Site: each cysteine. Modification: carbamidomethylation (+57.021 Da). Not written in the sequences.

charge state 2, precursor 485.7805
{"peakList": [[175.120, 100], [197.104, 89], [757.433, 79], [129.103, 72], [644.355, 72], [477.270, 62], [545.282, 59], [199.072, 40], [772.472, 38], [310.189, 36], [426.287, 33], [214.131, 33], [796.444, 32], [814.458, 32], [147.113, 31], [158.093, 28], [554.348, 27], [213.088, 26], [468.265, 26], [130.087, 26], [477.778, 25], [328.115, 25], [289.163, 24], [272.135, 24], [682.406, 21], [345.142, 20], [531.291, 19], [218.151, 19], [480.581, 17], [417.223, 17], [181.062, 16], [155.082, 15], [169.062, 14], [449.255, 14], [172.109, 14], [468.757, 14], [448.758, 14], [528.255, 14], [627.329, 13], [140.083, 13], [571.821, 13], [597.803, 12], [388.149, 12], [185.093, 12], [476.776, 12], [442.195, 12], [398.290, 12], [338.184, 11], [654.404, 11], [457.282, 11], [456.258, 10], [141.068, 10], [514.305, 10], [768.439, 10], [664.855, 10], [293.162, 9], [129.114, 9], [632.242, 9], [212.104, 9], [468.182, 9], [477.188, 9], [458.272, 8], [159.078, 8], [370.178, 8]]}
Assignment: GRLVQQNR
Certainty: 99%
Alternative assignments: none found
Modifications: none | Molecular formula: C39H71N17O12 | Monoisotopic mass: 969.5468 Da | Precursor error: -0.4 ppm | Explained intensity: 54% | Bonds covered: 7 of 7 | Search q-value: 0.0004 | Neutral mass: 969.546 Da
Annotation:
imm. R	129.114
y_1-NH3	158.093
y_1	175.120
b_2-NH3	197.104
b_2	214.131
y_2-NH3	272.135
y_2	289.163
b_3-NH3	310.189
a_4	398.290
y_3	417.223
b_4	426.287
y_7-NH3^2+	448.758
y_7^2+	457.282
precursor-H2O^2+	476.776
precursor-NH3^2+	477.270
y_4-NH3	528.255
y_4	545.282
b_5	554.348
y_5-NH3	627.329
y_5	644.355
a_6	654.404
b_6	682.406
y_6	757.433
b_7	796.444

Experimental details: The digestion used trypsin. Mass spectrometer: Q Exactive HF.